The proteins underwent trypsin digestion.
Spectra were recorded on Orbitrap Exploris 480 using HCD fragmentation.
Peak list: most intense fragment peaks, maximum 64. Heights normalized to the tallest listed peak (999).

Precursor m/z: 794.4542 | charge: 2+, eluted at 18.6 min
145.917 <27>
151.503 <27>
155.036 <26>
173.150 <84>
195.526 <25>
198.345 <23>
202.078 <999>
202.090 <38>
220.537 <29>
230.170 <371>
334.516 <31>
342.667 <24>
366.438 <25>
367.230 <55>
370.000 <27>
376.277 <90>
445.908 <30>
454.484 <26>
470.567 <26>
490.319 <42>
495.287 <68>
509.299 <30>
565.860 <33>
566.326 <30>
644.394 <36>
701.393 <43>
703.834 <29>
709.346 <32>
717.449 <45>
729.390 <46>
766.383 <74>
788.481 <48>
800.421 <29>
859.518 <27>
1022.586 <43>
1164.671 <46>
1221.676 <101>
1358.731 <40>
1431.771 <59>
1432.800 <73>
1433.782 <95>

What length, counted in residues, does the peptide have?
Its length is 11 residues.

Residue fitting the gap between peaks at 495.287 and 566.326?
The step is 71.039; alanine (A) has residue mass 71.037 and matches it.

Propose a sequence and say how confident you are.
(+229.16)-HGAAYAANLNK(+229.16), almost certain, 99%

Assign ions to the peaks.
intact tag	230.17
b1+	367.23
y1+	376.28
y2+	490.32
b3+	495.29
b4+	566.33
a5+	701.39
y4+	717.45
b5+	729.39
y5+	788.48
b6+	800.42
y6+	859.52
y7+	1022.59
y9+	1164.67
y10+	1221.68

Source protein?
Superoxide dismutase (EG352_16895, A0A1Z3W7F0, Chryseobacterium indologenes), residues 50 to 60.